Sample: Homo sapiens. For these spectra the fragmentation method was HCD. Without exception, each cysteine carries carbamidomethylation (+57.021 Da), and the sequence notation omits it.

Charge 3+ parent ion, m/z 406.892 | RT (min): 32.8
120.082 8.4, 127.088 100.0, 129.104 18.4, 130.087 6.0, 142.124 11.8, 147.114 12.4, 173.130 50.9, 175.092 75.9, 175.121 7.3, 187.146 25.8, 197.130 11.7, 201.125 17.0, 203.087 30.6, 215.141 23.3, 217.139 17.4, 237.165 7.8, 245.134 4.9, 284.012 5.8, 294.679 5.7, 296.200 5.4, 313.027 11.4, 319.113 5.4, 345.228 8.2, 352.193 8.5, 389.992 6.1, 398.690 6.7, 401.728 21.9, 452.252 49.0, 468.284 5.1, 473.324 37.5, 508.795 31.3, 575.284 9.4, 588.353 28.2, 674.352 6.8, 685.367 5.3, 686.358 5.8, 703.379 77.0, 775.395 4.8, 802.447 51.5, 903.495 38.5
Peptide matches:
#1 AMITVDDGIRK (99%)
PTMs: none
Calculated mass: 1217.6438 Da
Matched intensity: 77%
Backbone bonds with an ion: 7 of 10
From protein: Epidermal growth factor receptor kinase substrate 8 (EPS8, Q12929)
Neutral mass: 1217.654 Da
Residues whose order the peaks leave open: A1-M2, G8-R10
Fragment matches: 129.104 y1-H2O | 130.087 y1-NH3 | 147.114 y1 | 173.130 internal TV-CO | 175.092 a2 | 187.146 internal IT-CO | 197.130 internal IT-H2O | 201.125 internal TV | 203.087 b2 | 215.141 internal IT | 217.139 internal MI-CO | 237.165 y4 2+ | 245.134 internal MI | 294.679 y5 2+ | 352.193 y6 2+ | 401.728 y7 2+ | 452.252 y8 2+ | 473.324 y4 | 508.795 y9 2+ | 588.353 y5 | 685.367 y6-H2O | 686.358 y6-NH3 | 703.379 y6 | 802.447 y7 | 903.495 y8